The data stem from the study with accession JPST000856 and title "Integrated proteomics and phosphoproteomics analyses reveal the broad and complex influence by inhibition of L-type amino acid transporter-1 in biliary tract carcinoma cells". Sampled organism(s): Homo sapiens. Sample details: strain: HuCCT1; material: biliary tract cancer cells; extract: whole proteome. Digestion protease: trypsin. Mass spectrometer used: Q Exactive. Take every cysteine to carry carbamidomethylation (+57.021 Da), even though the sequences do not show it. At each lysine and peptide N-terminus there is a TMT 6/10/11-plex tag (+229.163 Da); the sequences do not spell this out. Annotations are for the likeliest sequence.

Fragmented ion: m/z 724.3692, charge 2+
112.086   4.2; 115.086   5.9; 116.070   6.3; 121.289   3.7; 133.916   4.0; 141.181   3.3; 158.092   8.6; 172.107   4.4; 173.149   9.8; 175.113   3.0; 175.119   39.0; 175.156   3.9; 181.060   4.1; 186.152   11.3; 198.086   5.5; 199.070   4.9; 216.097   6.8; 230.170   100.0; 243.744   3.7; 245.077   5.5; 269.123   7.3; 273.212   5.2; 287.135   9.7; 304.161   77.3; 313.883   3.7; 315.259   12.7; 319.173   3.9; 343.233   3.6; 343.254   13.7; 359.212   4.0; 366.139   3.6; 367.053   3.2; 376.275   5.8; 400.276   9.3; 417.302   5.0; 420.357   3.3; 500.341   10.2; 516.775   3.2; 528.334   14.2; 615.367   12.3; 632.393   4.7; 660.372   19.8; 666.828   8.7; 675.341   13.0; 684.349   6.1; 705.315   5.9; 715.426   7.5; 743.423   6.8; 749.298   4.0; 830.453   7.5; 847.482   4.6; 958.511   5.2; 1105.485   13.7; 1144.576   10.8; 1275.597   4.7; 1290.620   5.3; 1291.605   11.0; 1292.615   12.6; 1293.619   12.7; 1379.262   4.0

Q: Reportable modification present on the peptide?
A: No, none.

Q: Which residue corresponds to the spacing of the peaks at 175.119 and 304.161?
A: For a gap of 129.042, the match is glutamate (E), with residue mass 129.043.

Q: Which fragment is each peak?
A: y1 at 175.119; y2 at 304.161; y6 at 705.315; y10 at 1105.485; b1 at 343.254; b2 at 400.276; b3 at 528.334; b4 at 615.367; b5 at 743.423; b6 at 830.453; b7 at 958.511; b9 at 1144.576; y1-NH3 at 158.092; y2-NH3 at 287.135; a1 at 315.259; a3 at 500.341; a5 at 715.426; internal QS-H2O at 198.086; internal QS at 216.097; internal DE at 245.077; imm R-NH3 at 112.086; whole tag at 230.170

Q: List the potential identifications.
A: LGQSQSQADER
Confidence: 99%
Alternative assignments: none close

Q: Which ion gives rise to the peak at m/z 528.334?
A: That's b3 at m/z 528.334, in other words the first 3 residues (LGQ), charge 1+.

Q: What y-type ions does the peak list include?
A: y1, y2, y6 and y10.